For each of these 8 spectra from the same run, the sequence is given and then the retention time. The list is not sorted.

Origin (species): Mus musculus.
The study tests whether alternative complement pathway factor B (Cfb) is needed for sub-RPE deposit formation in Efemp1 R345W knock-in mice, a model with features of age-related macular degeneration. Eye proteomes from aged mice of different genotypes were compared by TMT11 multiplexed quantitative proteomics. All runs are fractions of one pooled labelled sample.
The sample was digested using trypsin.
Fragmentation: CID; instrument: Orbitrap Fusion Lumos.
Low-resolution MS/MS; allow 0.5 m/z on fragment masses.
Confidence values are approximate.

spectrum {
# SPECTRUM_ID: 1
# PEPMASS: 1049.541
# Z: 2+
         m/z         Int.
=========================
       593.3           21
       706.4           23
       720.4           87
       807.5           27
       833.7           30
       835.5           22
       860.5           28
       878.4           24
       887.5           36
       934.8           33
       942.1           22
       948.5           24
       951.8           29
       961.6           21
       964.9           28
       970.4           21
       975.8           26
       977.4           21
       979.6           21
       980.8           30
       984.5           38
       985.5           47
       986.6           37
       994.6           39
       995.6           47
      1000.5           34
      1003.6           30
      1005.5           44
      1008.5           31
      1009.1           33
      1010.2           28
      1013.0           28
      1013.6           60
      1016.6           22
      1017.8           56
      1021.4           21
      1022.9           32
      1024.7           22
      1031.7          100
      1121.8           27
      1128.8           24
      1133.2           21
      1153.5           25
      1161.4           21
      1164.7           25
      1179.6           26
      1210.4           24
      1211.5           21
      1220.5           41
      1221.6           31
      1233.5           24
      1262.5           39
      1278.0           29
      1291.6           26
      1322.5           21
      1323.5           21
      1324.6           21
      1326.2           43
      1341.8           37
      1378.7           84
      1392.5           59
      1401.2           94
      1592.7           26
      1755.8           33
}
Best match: (tmt)-IYSITATNAVDGVAASC(cam)R [very strong, 99%]
Fragment matches: 593.3 -> b3, 706.4 -> b4, 720.4 -> y7, 807.5 -> b5, 835.5 -> y8, 860.5 -> b6-H2O, 878.4 -> b6 or y17++, 961.6 -> b7-H2O, 979.6 -> b7, 1005.5 -> y10, 1164.7 -> b9, 1220.5 -> y12, 1221.6 -> y12 M+1, 1291.6 -> y13, 1378.7 -> b11, 1392.5 -> y14, 1592.7 -> y16, 1755.8 -> y17
RT: 148.5 min

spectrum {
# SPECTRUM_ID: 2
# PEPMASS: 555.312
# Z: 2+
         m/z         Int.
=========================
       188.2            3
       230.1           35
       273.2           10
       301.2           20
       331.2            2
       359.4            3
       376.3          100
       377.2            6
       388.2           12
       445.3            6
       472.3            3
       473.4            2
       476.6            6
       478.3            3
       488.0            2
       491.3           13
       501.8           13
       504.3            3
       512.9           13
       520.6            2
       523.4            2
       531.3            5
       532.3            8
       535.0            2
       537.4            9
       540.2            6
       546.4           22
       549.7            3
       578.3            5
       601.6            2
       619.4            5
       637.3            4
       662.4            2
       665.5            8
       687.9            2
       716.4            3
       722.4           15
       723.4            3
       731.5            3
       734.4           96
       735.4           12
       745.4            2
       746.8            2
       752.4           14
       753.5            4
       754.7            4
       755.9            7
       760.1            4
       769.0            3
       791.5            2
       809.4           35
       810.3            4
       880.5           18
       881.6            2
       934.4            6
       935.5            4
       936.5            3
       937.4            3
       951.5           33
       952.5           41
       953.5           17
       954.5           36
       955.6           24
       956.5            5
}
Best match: (tmt)-ASGSSDK(tmt) [very strong, 99%]
Fragment matches: 273.2 -> a1, 301.2 -> b1, 376.3 -> y1, 377.2 -> y1 M+1, 388.2 -> b2, 445.3 -> b3, 491.3 -> y2, 504.3 -> a4, 532.3 -> b4, 546.4 -> parent-H2O++, 578.3 -> y3, 619.4 -> b5, 665.5 -> y4, 716.4 -> b6-H2O, 722.4 -> y5, 723.4 -> y5 M+1, 734.4 -> b6, 735.4 -> b6 M+1, 791.5 -> y6-H2O, 809.4 -> y6, 810.3 -> y6 M+1
RT: 12.3 min

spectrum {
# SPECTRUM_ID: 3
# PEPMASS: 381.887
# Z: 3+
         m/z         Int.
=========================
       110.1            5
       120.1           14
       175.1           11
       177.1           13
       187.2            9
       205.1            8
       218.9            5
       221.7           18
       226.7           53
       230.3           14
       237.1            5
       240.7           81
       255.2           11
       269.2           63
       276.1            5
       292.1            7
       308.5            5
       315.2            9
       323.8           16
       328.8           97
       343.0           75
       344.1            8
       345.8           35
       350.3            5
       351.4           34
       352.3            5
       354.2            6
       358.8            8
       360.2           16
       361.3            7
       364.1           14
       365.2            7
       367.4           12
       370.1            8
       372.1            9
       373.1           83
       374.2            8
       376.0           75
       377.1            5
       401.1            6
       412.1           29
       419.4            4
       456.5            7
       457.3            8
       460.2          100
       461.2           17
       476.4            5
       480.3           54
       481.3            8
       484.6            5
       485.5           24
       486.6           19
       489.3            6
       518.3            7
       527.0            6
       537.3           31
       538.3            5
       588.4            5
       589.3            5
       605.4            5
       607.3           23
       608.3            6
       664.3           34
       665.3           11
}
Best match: (tmt)-IHGFSPTR [very strong, 99%]
Fragment matches: 110.1 -> imm H, 120.1 -> imm F, 175.1 -> y1, 187.2 -> y3++, 221.7 -> y4-H2O++, 240.7 -> b2++, 269.2 -> b3++, 276.1 -> y2, 315.2 -> a1, 323.8 -> y6-H2O++, 343.0 -> b4++, 373.1 -> y3, 374.2 -> y3 M+1, 376.0 -> parent-H2O+++, 401.1 -> y7++, 460.2 -> y4, 461.2 -> y4 M+1, 480.3 -> b2, 481.3 -> b2 M+1, 485.5 -> b7++, 537.3 -> b3, 538.3 -> b3 M+1, 607.3 -> y5, 608.3 -> y5 M+1, 664.3 -> y6, 665.3 -> y6 M+1
RT: 48.0 min

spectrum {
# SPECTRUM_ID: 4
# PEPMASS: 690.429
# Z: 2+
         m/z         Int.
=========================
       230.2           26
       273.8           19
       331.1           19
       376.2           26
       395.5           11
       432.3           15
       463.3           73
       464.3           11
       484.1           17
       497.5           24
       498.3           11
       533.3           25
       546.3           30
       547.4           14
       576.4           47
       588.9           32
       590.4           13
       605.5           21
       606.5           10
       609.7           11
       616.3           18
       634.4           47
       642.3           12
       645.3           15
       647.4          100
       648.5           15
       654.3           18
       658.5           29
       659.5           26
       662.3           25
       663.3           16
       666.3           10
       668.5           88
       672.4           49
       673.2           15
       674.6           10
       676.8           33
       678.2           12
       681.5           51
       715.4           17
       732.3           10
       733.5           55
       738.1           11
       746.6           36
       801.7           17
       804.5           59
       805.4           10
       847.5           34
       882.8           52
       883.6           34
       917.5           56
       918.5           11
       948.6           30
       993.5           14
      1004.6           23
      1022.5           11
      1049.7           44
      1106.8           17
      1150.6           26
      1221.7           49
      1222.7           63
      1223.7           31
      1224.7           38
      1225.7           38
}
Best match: (tmt)-TTTTVAISK(tmt) [very strong, 99%]
Fragment matches: 331.1 -> b1, 376.2 -> y1, 432.3 -> b2, 463.3 -> y2, 464.3 -> y2 M+1, 533.3 -> b3, 576.4 -> y3, 616.3 -> b4-H2O, 634.4 -> b4, 647.4 -> y4, 648.5 -> y4 M+1, 681.5 -> parent-H2O++, 715.4 -> b5-H2O, 733.5 -> b5, 746.6 -> y5, 804.5 -> b6, 805.4 -> b6 M+1, 847.5 -> y6, 917.5 -> b7, 918.5 -> b7 M+1, 948.6 -> y7, 1004.6 -> b8, 1049.7 -> y8
RT: 79.2 min

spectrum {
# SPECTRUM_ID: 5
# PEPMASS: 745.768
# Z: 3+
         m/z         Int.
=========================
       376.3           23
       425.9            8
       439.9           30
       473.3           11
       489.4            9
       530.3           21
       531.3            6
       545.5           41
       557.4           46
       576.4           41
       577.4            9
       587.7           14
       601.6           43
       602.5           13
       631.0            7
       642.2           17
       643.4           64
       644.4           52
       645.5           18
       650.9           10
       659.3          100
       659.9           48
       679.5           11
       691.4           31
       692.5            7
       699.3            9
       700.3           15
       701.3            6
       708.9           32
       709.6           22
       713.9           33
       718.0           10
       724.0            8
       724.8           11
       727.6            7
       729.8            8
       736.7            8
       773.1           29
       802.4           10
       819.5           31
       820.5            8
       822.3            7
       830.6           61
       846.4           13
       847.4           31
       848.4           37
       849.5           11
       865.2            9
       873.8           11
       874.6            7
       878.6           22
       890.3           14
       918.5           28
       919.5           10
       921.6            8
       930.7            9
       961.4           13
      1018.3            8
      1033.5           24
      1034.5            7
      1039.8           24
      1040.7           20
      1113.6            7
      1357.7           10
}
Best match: (tmt)-K(tmt)YQPNIDVQDSIK(tmt) [very strong, 99%]
Fragment matches: 376.3 -> y1, 439.9 -> b3++, 489.4 -> y2, 545.5 -> b5++, 576.4 -> y3, 577.4 -> y3 M+1, 601.6 -> b6++, 631.0 -> y9++, 659.3 -> b7++, 679.5 -> y10++, 691.4 -> y4, 692.5 -> y4 M+1, 708.9 -> b8++, 773.1 -> b9++, 802.4 -> y5-NH3, 819.5 -> y5, 820.5 -> y5 M+1, 830.6 -> b10++, 865.2 -> b11-H2O++, 873.8 -> b11++, 878.6 -> b3, 918.5 -> y6, 919.5 -> y6 M+1, 921.6 -> b12-H2O++, 930.7 -> b12++, 1033.5 -> y7, 1034.5 -> y7 M+1, 1357.7 -> y10
RT: 122.1 min

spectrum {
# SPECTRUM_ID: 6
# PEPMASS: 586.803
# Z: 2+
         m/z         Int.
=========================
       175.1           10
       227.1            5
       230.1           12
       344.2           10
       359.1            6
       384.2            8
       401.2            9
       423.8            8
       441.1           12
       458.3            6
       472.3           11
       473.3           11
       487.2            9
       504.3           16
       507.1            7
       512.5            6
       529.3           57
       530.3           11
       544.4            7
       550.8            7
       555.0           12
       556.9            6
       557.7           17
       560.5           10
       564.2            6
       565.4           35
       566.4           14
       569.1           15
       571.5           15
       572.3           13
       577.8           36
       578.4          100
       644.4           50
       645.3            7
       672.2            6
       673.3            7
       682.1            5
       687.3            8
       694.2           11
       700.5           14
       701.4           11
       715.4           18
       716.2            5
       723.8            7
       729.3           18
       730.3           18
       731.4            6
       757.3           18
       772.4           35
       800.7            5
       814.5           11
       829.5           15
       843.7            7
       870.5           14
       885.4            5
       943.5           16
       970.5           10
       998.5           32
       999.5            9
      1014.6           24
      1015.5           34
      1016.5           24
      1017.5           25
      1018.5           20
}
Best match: (tmt)-NGAGWGPER [very strong, 99%]
Fragment matches: 175.1 -> y1, 344.2 -> b1, 401.2 -> y3 or b2, 458.3 -> y4, 472.3 -> b3, 529.3 -> b4, 530.3 -> b4 M+1, 577.8 -> parent-H2O++, 644.4 -> y5, 645.3 -> y5 M+1, 701.4 -> y6, 715.4 -> b5, 716.2 -> b5 M+1, 772.4 -> y7, 829.5 -> y8, 998.5 -> b8, 999.5 -> b8 M+1
RT: 39.6 min

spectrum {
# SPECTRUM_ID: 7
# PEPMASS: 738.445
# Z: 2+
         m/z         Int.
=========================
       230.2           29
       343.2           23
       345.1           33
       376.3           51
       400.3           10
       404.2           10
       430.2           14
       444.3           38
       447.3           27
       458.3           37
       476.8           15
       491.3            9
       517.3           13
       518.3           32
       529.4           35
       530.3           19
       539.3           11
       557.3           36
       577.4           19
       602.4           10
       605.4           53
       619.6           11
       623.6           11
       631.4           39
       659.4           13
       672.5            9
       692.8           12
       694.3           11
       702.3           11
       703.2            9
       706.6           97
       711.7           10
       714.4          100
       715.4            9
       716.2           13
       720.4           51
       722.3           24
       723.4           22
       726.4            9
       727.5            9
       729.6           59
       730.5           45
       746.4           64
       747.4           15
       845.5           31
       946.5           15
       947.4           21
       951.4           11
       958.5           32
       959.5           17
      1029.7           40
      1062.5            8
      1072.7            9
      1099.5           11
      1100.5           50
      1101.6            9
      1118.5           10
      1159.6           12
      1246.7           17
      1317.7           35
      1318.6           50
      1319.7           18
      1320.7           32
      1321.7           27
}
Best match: (tmt)-SSLNDVLAAK(tmt) [very strong, 99%]
Fragment matches: 376.3 -> y1 or a2, 404.2 -> b2, 430.2 -> y2-NH3, 447.3 -> y2, 517.3 -> b3, 518.3 -> y3, 631.4 -> y4 or b4, 729.6 -> parent-H2O++, 730.5 -> y5, 746.4 -> b5, 747.4 -> b5 M+1, 845.5 -> y6 or b6, 958.5 -> b7, 959.5 -> y7, 1029.7 -> b8, 1072.7 -> y8, 1159.6 -> y9
RT: 135.5 min

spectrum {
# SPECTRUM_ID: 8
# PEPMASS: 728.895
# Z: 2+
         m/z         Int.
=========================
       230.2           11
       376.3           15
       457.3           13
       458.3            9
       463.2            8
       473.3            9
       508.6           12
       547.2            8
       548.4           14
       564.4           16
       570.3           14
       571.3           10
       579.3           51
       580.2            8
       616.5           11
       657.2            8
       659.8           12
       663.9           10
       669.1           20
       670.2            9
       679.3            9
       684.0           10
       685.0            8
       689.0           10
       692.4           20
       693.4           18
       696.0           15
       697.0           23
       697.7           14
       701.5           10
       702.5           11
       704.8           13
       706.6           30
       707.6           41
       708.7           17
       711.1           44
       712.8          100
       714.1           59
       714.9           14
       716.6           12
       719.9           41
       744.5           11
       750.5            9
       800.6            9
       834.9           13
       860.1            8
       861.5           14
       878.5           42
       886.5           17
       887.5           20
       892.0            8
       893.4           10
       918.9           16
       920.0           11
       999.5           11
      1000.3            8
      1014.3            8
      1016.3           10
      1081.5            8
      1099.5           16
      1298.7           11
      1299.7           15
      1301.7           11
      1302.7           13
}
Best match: (tmt)-SFDQWTSK(tmt) [very strong, 99%]
Fragment matches: 376.3 -> y1, 463.2 -> y2, 547.2 -> y3-NH3, 564.4 -> y3, 579.3 -> b3, 580.2 -> b3 M+1, 707.6 -> b4, 708.7 -> b4 M+1, 719.9 -> parent-H2O++, 750.5 -> y4, 861.5 -> y5-NH3, 878.5 -> y5, 893.4 -> b5, 1081.5 -> b7
RT: 120.7 min